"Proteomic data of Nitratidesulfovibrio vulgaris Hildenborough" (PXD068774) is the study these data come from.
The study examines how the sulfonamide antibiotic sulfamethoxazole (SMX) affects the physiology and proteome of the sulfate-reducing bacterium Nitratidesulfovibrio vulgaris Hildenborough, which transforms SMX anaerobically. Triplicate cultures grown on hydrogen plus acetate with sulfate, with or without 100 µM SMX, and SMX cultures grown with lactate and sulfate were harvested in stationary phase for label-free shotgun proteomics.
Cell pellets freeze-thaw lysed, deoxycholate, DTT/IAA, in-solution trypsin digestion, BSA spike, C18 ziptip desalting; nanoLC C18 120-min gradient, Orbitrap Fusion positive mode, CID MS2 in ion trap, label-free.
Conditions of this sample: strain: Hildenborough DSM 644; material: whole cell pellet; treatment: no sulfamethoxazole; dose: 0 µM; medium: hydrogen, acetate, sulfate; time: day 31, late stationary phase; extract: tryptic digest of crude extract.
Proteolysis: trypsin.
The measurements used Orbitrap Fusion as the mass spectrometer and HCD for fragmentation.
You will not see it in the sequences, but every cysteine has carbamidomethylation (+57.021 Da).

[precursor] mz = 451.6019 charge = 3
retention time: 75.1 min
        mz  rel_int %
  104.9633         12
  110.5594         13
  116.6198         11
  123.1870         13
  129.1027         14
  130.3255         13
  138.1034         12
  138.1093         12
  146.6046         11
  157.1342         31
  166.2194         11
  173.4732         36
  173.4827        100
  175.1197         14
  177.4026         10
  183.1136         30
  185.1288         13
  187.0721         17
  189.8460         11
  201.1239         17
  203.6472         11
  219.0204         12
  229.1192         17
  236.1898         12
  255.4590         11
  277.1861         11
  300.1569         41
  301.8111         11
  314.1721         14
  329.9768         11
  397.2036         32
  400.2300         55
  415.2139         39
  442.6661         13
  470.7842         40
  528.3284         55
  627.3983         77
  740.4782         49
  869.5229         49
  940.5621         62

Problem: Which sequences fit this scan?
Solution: LDALAEIVKPQR (confident)

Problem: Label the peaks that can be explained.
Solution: y5 at 627.3983; y8 at 940.5621; y4 at 528.3284; y3 at 400.2300; y6 at 740.4782; y7 at 869.5229; b3 at 300.1569; y8^2 at 470.7842; int. AL-28 at 157.1342; b2 at 229.1192; a2 at 201.1239; int. DA at 187.0721; int. LAE at 314.1721; y1 at 175.1197; int. AL at 185.1288

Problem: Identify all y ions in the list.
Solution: y1, y3, y4, y5, y6, y7 and y8.